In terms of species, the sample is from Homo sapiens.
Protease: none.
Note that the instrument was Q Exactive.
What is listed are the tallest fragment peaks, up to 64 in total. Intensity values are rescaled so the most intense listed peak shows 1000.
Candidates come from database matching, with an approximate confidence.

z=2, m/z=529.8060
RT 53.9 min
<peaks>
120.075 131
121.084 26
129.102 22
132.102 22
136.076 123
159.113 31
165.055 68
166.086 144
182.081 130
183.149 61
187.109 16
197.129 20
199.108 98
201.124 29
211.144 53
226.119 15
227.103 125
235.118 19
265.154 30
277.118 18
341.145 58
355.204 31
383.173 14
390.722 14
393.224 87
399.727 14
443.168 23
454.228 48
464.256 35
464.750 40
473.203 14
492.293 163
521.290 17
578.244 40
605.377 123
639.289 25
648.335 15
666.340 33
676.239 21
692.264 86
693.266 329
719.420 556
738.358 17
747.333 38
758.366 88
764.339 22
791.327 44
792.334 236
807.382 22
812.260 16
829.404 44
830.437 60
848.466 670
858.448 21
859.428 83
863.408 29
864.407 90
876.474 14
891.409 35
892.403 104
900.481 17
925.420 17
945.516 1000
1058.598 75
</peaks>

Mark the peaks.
{"y1+ +F": 166.09, "y3+ +RA": 393.22, "y4+ +V": 492.29, "y5+ +L": 605.38, "y6+ +N": 719.42, "y7+ +E": 848.47, "y8+ +P": 945.52, "b2+ +LP": 211.14, "b4+ +EN": 454.23, "y8-H2O++": 464.26, "y8-NH3++": 464.75, "a2+": 183.15, "precursor-NH3++": 521.29, "precursor+": 1058.60, "internal PE-CO": 199.11, "internal PE": 227.10, "internal PEN": 341.15}

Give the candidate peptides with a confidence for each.
* LPENLVRAF (99%)

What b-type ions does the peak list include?
b2 and b4.